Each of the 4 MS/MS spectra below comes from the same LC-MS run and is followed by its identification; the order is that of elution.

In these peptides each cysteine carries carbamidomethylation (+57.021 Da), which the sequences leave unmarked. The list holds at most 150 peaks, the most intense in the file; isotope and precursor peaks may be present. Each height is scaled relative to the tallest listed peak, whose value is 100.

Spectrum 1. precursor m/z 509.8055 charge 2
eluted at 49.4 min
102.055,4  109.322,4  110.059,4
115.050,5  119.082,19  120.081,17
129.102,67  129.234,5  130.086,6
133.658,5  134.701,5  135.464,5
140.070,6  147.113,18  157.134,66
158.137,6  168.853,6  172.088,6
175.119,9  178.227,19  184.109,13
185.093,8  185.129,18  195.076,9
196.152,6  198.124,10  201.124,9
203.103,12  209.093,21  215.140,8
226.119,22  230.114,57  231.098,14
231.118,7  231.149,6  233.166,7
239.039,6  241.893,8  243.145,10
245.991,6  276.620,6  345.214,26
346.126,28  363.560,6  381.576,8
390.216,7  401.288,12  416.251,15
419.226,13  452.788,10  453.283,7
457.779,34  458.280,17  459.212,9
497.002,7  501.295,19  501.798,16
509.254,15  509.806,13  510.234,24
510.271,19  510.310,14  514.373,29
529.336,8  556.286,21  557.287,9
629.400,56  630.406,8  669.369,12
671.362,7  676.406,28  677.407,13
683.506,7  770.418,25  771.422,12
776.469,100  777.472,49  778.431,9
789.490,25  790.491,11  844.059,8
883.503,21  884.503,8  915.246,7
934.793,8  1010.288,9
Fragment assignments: 175.119 y1, 401.288 y3, 514.373 y4, 629.400 y5, 776.469 y6, 452.788 y7++, 243.145 b2, 390.216 b3, 226.119 b2-NH3, 501.295 parent-NH3++, 509.806 parent++, 120.081 immonium F, 501.798 parent-NH3++ 13C, 510.310 parent++ 13C, 630.406 y5 13C, 777.472 y6 13C
Suggested sequence: NKFDIIIR, confident, 99%
Backbone bonds with an ion: 6 of 7
Another precursor seems to contribute: AITEDIITIHNTGK, 3+, precursor 509.28. Ions: 147.113 y1, 185.129 b2, 419.226 y4, 556.286 y5, 669.369 y6, 770.418 y7, 883.503 y8

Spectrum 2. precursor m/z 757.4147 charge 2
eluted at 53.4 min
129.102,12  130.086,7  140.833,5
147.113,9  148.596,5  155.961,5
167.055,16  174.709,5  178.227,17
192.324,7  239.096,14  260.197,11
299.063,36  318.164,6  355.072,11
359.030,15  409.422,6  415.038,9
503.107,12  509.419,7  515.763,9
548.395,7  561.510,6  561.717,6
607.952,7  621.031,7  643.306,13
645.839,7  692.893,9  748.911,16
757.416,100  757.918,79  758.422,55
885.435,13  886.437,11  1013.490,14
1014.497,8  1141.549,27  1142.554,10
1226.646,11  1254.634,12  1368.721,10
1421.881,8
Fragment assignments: 147.113 y1, 260.197 y2, 692.893 y11++, 643.306 b5, 885.435 b7, 1013.490 b8, 1141.549 b9, 1254.634 b10, 129.102 y1-H2O, 130.086 y1-NH3, 1226.646 a10, 757.416 parent++, 757.918 parent++ 13C, 758.422 parent++ 13C2, 886.437 b7 13C, 1014.497 b8 13C, 1142.554 b9 13C
Suggested sequence: ERDLEIEQQLLK, confident, 99%
Backbone bonds with an ion: 7 of 11

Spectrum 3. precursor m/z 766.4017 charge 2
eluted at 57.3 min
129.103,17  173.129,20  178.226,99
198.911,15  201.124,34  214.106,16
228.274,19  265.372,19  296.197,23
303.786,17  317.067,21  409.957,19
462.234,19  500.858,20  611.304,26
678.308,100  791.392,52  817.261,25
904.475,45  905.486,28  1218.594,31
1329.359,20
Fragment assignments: 462.234 y4, 678.308 y6, 791.392 y7, 904.475 y8, 1218.594 y11, 201.124 b2, 129.103 y1-H2O, 296.197 b3-H2O, 611.304 b6-NH3, 173.129 a2, 905.486 y8 13C
Suggested sequence: LSIENALISENSNK, fairly confident, 90%
Backbone bonds with an ion: 6 of 13

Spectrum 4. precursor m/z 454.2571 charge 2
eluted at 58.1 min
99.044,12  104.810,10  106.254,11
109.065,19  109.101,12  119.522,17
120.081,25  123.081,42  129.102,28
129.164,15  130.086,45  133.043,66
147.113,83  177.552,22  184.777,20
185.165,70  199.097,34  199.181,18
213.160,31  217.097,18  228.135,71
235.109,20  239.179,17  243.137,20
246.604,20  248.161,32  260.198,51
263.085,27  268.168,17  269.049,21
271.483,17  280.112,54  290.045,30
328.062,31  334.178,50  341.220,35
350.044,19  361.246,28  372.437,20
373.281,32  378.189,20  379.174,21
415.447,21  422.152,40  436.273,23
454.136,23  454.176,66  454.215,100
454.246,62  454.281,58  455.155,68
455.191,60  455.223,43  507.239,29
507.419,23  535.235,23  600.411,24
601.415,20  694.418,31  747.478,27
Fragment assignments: 147.113 y1, 260.198 y2, 373.281 y3, 600.411 y5, 747.478 y6, 422.152 b3, 535.235 b4, 129.102 y1-H2O, 130.086 y1-NH3, 133.043 a1, 280.112 a2, 507.239 a4, 341.220 NII internal, 120.081 immonium F
Suggested sequence: CFNIILK, confident, 99%
Backbone bonds with an ion: 6 of 6

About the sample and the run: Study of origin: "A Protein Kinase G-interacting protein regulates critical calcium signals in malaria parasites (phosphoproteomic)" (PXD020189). Origin (species): Plasmodium berghei ANKA. Sample conditions: strain: ANKA. Peptides were produced with trypsin as the protease. Instrument used: Orbitrap Fusion Lumos.